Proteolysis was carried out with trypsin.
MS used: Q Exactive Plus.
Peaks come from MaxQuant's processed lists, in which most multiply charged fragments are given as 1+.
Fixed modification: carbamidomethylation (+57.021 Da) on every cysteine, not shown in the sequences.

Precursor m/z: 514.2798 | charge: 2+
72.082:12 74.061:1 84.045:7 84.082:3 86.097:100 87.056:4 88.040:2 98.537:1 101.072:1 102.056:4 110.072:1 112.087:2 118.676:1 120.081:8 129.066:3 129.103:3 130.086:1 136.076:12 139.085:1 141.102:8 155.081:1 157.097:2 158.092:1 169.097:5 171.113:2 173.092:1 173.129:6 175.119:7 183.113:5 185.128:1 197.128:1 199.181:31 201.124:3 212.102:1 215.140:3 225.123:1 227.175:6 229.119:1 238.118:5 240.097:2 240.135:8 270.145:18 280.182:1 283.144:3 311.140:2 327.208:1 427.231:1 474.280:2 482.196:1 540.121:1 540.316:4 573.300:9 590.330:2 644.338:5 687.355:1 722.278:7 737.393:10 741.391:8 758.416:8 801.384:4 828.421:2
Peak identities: 86.097 = imm. L/I, 199.181 = a2, 737.393 = y6-CH4SO, 84.045 = imm. Q-NH3, 227.175 = b2, 801.384 = y6, 540.316 = y4, 87.056 = imm. N, 185.128 = y1, 427.231 = y3, 101.072 = imm. Q, 687.355 = y5
Candidates, best first: {"LLNM(+15.99)LQNR(+10.01)": 0.35}
Precursor neutral mass: 1026.545 Da